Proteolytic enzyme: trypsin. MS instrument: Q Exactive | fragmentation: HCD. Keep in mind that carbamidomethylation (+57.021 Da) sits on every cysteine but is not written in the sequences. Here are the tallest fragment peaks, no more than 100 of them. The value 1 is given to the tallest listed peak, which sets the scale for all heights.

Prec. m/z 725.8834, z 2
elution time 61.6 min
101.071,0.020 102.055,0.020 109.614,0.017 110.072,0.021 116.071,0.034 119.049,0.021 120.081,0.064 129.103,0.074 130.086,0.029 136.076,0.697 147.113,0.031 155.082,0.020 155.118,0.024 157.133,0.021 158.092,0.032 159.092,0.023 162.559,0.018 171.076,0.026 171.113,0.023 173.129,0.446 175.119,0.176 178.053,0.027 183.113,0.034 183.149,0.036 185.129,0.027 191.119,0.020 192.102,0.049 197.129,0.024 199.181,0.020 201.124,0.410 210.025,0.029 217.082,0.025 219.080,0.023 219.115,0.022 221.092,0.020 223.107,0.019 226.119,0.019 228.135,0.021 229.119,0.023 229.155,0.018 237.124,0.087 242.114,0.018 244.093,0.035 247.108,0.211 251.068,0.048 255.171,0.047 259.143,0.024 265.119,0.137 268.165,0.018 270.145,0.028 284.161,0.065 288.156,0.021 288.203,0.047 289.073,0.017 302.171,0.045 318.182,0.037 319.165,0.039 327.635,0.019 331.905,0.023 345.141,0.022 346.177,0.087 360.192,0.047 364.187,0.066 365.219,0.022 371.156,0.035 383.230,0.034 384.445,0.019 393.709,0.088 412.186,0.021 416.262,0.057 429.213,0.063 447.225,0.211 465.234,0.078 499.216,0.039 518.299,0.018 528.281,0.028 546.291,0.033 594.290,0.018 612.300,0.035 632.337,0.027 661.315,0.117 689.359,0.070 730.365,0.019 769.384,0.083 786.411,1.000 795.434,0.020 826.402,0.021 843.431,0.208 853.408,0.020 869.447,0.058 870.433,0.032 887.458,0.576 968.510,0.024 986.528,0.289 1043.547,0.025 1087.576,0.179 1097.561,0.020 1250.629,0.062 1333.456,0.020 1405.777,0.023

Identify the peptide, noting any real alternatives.
SLYTVTPGSEQIR (confidence 99%)

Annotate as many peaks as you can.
{"175.12": "y(1)", "288.20": "y(2)", "416.26": "y(3)", "632.34": "y(5)", "689.36": "y(6)", "786.41": "y(7)", "393.71": "y(7)++", "887.46": "y(8)", "986.53": "y(9)", "1087.58": "y(10)", "1250.63": "y(11)", "201.12": "b(2)", "364.19": "b(3)", "465.23": "b(4)", "158.09": "y(1)-NH3", "528.28": "y(4)-NH3", "769.38": "y(7)-NH3", "869.45": "y(8)-H2O", "870.43": "y(8)-NH3", "968.51": "y(9)-H2O", "183.11": "b(2)-H2O", "346.18": "b(3)-H2O", "447.23": "b(4)-H2O", "546.29": "b(5)-H2O", "173.13": "a(2)", "155.08": "internal PG", "217.08": "internal SE", "237.12": "internal YT-CO", "242.11": "internal PGS", "247.11": "internal YT-H2O", "265.12": "internal YT", "284.16": "internal TVT-H2O", "302.17": "internal TVT", "345.14": "internal SEQ", "371.16": "internal PGSE", "499.22": "internal PGSEQ", "612.30": "internal PGSEQI", "101.07": "imm(Q)", "102.06": "imm(E)", "136.08": "imm(Y)"}

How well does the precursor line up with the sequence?
Referenced to the computed m/z of 725.8805, the error is +4.1 ppm.